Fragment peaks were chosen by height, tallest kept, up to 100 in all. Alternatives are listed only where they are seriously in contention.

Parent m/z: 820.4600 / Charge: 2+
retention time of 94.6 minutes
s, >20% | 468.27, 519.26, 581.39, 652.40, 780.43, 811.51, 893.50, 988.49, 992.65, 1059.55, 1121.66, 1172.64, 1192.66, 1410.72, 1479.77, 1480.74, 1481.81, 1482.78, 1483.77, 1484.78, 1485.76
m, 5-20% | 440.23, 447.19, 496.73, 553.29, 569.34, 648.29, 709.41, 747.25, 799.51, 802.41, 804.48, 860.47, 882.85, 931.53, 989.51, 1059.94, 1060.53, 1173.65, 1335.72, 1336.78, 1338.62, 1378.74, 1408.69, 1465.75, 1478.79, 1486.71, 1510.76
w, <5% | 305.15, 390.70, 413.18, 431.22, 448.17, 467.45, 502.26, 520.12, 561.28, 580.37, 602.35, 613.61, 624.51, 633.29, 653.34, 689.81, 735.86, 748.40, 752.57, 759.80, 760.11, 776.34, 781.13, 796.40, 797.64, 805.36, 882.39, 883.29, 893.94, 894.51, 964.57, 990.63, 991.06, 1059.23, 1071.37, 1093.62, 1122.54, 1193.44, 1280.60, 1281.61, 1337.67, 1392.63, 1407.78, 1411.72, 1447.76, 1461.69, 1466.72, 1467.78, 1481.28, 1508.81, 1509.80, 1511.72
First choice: (+304.21)-YLAGALVEAWSR 99%
PTMs: a TMTpro tag on the N-terminus
Monoisotopic mass: 1638.9054 Da
Mass error: +0.0 ppm
Matched intensity: 51%
Backbone bonds with an ion: 11 of 11
Peak assignments:
| m/z | ion |
|---|---|
| 431.22 | y3-NH3 |
| 440.23 | a1 |
| 448.17 | y3 |
| 468.27 | b1 |
| 502.26 | y4-NH3 |
| 519.26 | y4 |
| 520.12 | y4 iso1 |
| 553.29 | a2 |
| 581.39 | b2 |
| 624.51 | a3 |
| 648.29 | y5 |
| 652.40 | b3 |
| 653.34 | b3 iso1 |
| 709.41 | b4 |
| 747.25 | y6 |
| 748.40 | y6 iso1 |
| 780.43 | b5 |
| 811.51 | precursor-H2O^2 |
| 860.47 | y7 |
| 893.50 | b6 |
| 931.53 | y8 |
| 988.49 | y9 |
| 989.51 | y9 iso1 |
| 992.65 | b7 |
| 1059.55 | y10 |
| 1093.62 | a8 |
| 1121.66 | b8 |
| 1122.54 | b8 iso1 |
| 1172.64 | y11 |
| 1173.65 | y11 iso1 |
| 1192.66 | b9 |
| 1378.74 | b10 |
| 1447.76 | b11-H2O |
| 1465.75 | b11 |
| 1466.72 | b11 iso1 |

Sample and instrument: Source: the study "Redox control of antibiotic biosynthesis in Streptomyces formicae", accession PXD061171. This one is from Streptomyces formicae. Experimental condition: material: whole-cell biomass; medium: SFM agar; time: 5 days growth. Peptides were generated by digestion with trypsin. Instrument used: Orbitrap Eclipse. Fragmentation used: CID. Fragment m/z values are accurate only to about 0.5.